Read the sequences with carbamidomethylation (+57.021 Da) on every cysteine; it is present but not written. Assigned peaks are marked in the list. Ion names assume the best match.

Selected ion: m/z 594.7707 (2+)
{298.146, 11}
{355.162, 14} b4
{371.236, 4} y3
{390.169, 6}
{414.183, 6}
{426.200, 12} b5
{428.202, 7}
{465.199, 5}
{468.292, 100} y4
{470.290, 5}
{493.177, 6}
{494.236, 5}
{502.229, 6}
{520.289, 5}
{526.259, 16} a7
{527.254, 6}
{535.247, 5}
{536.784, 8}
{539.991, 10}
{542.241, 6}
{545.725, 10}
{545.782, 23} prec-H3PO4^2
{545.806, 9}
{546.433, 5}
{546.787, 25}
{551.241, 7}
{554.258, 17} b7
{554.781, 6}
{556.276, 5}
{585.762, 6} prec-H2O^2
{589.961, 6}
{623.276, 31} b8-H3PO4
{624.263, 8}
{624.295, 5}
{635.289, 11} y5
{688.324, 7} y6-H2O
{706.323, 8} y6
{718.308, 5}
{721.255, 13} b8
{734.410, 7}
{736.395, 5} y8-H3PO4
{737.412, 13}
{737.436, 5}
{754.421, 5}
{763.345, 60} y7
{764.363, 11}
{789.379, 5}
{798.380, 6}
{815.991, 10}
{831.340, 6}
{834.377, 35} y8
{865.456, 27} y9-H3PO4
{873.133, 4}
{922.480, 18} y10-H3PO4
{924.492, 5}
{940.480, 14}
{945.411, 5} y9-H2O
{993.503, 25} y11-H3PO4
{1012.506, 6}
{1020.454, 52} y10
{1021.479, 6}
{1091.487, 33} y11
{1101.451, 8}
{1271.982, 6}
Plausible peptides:
#1 PAGEAGAS[+79.9663]PPVR (near certain, 99%)
Modified residues: phosphorylation on S8
Elemental formula: C47H78N15O19P
Precursor mass error: -5.7 ppm
Intensity explained: 63%
Bonds covered: 8 of 11
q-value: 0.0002
Protein match: Beta-2-syntrophin (SNTB2, Q13425)
Position in protein: 103-114
Neutral mass: 1187.527 Da
Termini: one end was not made by the enzyme
Order taken from the database: G3-E4, P10-R12

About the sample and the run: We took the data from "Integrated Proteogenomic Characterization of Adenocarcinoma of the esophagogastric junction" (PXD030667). In terms of species, the sample is from Homo sapiens. Digestion was done with trypsin. Measurements were performed with autoflex as the instrument.